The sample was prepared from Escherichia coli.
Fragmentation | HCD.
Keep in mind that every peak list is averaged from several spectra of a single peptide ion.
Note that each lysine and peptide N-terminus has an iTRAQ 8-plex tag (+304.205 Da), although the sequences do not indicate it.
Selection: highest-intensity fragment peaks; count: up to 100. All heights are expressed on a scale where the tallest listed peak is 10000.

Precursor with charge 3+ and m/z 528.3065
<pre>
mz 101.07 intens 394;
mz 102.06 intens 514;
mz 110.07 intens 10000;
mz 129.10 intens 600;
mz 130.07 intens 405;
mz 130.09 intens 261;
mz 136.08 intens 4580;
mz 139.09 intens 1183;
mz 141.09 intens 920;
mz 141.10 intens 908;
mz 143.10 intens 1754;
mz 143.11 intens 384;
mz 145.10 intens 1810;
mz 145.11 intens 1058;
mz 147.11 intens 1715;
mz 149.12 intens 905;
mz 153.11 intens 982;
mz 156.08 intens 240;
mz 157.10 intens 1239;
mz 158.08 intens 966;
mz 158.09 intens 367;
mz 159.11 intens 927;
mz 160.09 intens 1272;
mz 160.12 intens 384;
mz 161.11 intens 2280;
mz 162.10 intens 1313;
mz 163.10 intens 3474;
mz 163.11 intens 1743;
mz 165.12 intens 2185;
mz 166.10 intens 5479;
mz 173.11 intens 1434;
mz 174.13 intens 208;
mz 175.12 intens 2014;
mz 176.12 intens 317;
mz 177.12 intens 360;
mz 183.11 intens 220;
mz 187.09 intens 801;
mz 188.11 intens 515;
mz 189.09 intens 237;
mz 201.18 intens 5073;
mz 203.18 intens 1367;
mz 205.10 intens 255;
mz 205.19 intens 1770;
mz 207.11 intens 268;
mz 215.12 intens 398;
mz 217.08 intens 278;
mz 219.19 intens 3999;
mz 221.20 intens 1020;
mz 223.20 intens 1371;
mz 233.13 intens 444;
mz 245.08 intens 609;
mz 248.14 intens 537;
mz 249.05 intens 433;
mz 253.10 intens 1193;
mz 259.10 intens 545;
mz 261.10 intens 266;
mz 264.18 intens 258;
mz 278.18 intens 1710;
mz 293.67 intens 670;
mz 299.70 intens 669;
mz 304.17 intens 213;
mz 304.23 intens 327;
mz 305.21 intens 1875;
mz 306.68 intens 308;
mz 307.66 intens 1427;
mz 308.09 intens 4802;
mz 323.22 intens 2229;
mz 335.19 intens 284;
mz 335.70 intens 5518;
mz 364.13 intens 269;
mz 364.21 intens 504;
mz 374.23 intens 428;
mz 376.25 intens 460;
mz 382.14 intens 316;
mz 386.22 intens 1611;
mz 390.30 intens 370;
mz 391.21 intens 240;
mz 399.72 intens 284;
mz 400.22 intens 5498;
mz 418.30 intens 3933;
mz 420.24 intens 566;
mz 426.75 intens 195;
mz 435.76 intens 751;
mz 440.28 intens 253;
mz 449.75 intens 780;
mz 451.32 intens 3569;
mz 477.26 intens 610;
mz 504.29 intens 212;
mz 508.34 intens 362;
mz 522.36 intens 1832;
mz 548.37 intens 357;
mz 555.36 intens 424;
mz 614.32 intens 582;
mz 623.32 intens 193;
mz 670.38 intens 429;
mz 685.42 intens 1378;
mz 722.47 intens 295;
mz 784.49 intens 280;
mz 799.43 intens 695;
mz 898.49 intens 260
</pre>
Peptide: LHDEVYAK
P(correct): 0.99
Chemical formula: C58[13C]14H115N17[15N]2O20; Calculated mass: 1581.8976 Da; Backbone bonds with an ion: 7 of 7; From protein: DnaA initiator-associating protein DiaA (diaA, P66817); Organism: Escherichia coli
Peak identities:
110.07: imm. H
335.70: b3^2
400.22: b4^2
136.08: imm. Y
418.30: b1
451.32: y1
305.21: intact tag
522.36: y2
278.18: b2^2
685.42: y3
449.75: b5^2
799.43: b4
102.06: imm. E
670.38: b3
555.36: b2
390.30: a1
382.14: int. HDE
784.49: y4
364.13: int. HDE-18
898.49: b5
391.21: b4-18^2